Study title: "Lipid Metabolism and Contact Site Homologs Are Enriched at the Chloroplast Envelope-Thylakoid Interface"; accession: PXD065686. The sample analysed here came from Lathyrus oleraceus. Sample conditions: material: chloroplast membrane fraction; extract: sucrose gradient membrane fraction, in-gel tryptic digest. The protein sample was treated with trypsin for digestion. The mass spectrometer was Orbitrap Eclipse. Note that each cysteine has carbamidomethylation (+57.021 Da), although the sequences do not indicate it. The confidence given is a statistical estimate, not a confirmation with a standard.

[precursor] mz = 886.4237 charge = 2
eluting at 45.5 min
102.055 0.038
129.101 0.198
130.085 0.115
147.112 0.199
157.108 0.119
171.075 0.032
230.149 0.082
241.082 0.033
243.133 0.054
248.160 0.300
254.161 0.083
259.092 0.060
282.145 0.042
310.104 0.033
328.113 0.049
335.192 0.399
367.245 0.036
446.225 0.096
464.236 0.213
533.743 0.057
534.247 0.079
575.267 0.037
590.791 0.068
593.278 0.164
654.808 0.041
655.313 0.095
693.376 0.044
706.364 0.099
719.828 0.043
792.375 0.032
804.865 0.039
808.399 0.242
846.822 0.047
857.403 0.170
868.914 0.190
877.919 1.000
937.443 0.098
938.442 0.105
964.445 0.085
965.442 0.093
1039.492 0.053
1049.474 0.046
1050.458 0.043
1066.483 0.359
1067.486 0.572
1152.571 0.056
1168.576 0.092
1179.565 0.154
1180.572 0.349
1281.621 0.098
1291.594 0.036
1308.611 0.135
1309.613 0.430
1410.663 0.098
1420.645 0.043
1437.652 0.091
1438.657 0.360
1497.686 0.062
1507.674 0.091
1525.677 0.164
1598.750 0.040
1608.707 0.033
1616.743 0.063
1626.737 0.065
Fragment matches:
ion	m/z
imm E	102.055
y1-H2O	129.101
y1-NH3	130.085
y1	147.112
y2-H2O	230.149
int. EE-H2O	241.082
int. EI	243.133
y2	248.160
b2	254.161
int. EE	259.092
y3	335.192
b3	367.245
y4-H2O	446.225
y4	464.236
b8^2+	533.743
y5-H2O	575.267
y5	593.278
b10^2+	654.808
b5	693.376
y6	706.364
b6	808.399
b7	937.443
b7 isotope	938.442
y8	964.445
y8 isotope	965.442
b8	1066.483
b9	1179.565
b10-NH3	1291.594
b10	1308.611
b11	1437.652
b13-NH3	1608.707
First choice: RPIYYDEEIEESTK
Estimated confidence: almost certain
PTMs: none; Molecular formula: C78H118N18O29; Monoisotopic mass: 1770.8312 Da; Precursor mass error: +0.9 ppm; Bond coverage: 11 of 13; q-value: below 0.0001; Protein: Uncharacterized protein (KIW84_040770, A0A9D5AKI6); Taxon: Pisum sativum